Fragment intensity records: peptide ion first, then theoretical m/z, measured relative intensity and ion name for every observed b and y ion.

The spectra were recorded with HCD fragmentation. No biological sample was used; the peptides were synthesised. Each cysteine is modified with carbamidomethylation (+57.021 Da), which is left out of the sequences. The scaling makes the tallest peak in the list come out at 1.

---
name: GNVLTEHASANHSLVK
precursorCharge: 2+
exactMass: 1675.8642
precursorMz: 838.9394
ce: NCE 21
MZ: [716.352,765.887,822.410,1063.564]
h: [0.40,1.00,0.20,0.20]
label: ["b14++","b15++","b8+","y10+"]

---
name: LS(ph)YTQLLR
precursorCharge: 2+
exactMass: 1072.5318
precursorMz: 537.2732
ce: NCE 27
MZ: [175.119,281.090,288.203,315.700,401.287,529.346,630.393,793.457,960.455]
h: [0.38,0.32,0.37,0.12,0.43,0.61,1.00,0.79,0.48]
label: ["y1+","b2+","y2+","y5++","y3+","y4+","y5+","y6+","y7+"]

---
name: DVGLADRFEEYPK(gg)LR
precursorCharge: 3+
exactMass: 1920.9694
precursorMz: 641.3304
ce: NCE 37
MZ: [175.119,215.103,272.124,288.203,314.200,385.208,530.341,627.394,676.359,733.873,769.392,790.457,825.934,854.444,919.500,1003.484,1048.542,1132.527,1195.611]
h: [0.12,0.20,0.16,0.03,0.09,0.01,0.04,0.32,0.19,0.06,0.33,0.12,0.11,1.00,0.08,0.02,0.04,0.05,0.07]
label: ["y1+","b2+","b3+","y2+","y4++","b4+","y3+","y4+","y9++","y10++","y11++","y5+","y12++","y13++","y6+","b9+","y7+","b10+","y8+"]